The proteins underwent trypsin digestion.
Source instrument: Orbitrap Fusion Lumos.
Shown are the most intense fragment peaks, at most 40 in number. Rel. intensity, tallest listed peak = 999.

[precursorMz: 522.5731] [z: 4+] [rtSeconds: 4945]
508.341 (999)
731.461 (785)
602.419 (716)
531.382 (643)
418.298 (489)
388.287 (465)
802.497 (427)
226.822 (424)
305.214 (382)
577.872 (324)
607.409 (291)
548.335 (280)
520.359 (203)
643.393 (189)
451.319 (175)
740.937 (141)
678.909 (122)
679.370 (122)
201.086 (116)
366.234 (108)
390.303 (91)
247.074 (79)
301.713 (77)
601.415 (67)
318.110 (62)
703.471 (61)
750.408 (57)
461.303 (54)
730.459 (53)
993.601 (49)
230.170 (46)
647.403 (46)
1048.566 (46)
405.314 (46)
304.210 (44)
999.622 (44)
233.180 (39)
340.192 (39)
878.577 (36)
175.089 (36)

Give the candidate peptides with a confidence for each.
(tmtpro)-LIAEAMDK(tmtpro)VGK(tmtpro)
Confidence in the match: 99%

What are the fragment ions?
451.319 -> y1+; 508.341 -> y2+; 607.409 -> y3+; 304.210 -> y3++; 520.359 -> y4++; 577.872 -> y5++; 643.393 -> y6++; 678.909 -> y7++; 418.298 -> b1+; 531.382 -> b2+; 602.419 -> b3+; 731.461 -> b4+; 802.497 -> b5+; 1048.566 -> b7+; 740.937 -> b8++; 390.303 -> a1+; 201.086 -> int. AE; 247.074 -> int. MD; 318.110 -> int. AMD; 548.335 -> int. DK(tmtpro); 647.403 -> int. DK(tmtpro)V; 750.408 -> int. AMDK(tmtpro); 305.214 -> tag ion

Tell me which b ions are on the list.
b1, b2, b3, b4, b5, b7 and b8.

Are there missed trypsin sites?
The chain stayed uncut after K8, which makes 1.